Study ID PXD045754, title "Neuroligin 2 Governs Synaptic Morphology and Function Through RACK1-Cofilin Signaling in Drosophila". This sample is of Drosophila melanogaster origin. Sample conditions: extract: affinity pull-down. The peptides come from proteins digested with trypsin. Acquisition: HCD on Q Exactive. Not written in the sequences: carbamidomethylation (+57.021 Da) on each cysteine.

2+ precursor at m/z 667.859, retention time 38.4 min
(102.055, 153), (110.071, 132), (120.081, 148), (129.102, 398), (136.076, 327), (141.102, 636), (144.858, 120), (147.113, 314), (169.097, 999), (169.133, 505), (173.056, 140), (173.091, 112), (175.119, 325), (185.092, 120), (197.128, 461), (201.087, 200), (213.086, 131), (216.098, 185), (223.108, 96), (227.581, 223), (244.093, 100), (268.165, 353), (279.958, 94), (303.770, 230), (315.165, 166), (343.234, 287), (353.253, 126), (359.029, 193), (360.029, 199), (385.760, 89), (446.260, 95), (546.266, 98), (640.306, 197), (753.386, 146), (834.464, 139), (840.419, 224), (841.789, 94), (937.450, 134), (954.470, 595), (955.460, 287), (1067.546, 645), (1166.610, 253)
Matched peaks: 136.076 is immonium Y, 141.102 is a2, 169.097 is b2, 169.133 is int. PV-CO, 175.119 is y1, 197.128 is int. PV, 216.098 is int. SQ, 268.165 is b3, 315.165 is int. INS, 640.306 is y5, 753.386 is y6, 840.419 is y7, 954.470 is y8, 1067.546 is y9, 1166.610 is y10
First choice: APVINSISQSYR
Reliability: firm, 99%
Not ruled out: nothing close
Elemental formula: C58H95N17O19
Matched intensity: 57%
Bonds covered: 7 of 11
Organism: Drosophila melanogaster
Order not fixed by the main ion series: A1-P2, S8-Y11